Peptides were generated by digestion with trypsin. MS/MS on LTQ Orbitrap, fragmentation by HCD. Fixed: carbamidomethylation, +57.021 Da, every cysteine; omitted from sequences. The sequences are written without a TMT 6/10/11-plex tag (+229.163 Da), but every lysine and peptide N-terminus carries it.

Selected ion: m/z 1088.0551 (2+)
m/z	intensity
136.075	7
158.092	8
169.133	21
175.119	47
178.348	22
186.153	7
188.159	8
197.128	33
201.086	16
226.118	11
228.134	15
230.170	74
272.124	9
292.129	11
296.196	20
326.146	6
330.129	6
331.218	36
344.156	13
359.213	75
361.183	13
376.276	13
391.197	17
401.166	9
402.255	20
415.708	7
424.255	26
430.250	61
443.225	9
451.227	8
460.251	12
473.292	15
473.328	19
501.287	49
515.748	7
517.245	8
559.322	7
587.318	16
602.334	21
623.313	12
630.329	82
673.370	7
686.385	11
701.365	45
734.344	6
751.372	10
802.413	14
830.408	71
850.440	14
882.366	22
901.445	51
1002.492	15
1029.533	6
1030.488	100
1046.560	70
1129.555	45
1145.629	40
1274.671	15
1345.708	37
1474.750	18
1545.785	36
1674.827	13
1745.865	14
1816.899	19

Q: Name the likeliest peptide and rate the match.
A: EAAEAEAEVPVVQYVGER (confident, 99%)

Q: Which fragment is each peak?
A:
  136.075 Imm-Y
  158.092 y1-NH3
  169.133 internal VP-CO
  175.119 y1
  197.128 internal VP
  201.086 internal AE
  228.134 internal VQ
  230.170 whole tag
  272.124 internal AAE
  292.129 internal QY
  296.196 internal VPV
  330.129 internal EAE
  331.218 a1
  344.156 y3-NH3
  359.213 b1
  361.183 y3
  391.197 internal VQY
  401.166 internal AEAE
  402.255 a2
  424.255 internal PVVQ
  430.250 b2
  443.225 y4-NH3
  460.251 y4
  473.292 a3
  501.287 b3
  587.318 internal PVVQY
  602.334 a4
  623.313 y5
  630.329 b4
  673.370 a5
  686.385 internal PVVQYV
  701.365 b5
  734.344 y6-NH3
  751.372 y6
  802.413 a6
  830.408 b6
  850.440 y7
  901.445 b7
  1002.492 a8
  1029.533 y9-NH3
  1030.488 b8
  1046.560 y9
  1129.555 b9
  1145.629 y10
  1274.671 y11
  1345.708 y12
  1474.750 y13
  1545.785 y14
  1674.827 y15
  1745.865 y16
  1816.899 y17

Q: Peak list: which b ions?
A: b1, b2, b3, b4, b5, b6, b7, b8 and b9.

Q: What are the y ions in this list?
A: y1, y3, y4, y5, y6, y7, y9, y10, y11, y12, y13, y14, y15, y16 and y17.